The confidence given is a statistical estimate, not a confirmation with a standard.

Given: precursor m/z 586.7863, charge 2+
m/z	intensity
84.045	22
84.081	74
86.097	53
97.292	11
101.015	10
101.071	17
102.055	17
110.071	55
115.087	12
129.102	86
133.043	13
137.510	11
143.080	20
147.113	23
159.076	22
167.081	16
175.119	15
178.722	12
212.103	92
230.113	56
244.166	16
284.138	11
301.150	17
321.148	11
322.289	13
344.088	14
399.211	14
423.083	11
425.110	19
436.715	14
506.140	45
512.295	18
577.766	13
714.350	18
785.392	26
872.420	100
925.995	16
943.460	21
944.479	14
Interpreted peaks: 175.12 [y(1)], 399.21 [y(3)], 512.30 [y(4)], 714.35 [y(6)], 785.39 [y(7)], 872.42 [y(8)], 436.72 [y(8)^2+], 943.46 [y(9)], 159.08 [b(2)], 230.11 [b(3)], 301.15 [b(4)], 212.10 [b(3)-H2O], 115.09 [internal-AA-CO], 143.08 [internal-AA], 86.10 [imm L/I], 110.07 [imm H]
Interpretation: ASAASASDIHSR (prob. 0.99)
Modified residues: none
Cleavages seen: 8 of 11
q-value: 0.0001
Protein match: Chromosome segregation protein (GL50803_0014345, A8BZG4)
Position in protein: 729-740
Protein's organism: Giardia intestinalis
Precursor neutral mass: 1171.558 Da
Order not fixed by the main ion series: A1-S2, S7-D8, H10-S11

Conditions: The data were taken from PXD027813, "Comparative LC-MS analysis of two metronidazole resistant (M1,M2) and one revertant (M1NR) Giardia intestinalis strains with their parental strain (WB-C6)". Origin (species): Giardia lamblia ATCC 50803. Sample details: material: trophozoite cells; medium: TYI-S-33; strain: WB-C6; genotype: parental, metronidazole sensitive. Proteolysis: trypsin. Acquisition: HCD on Q Exactive Plus.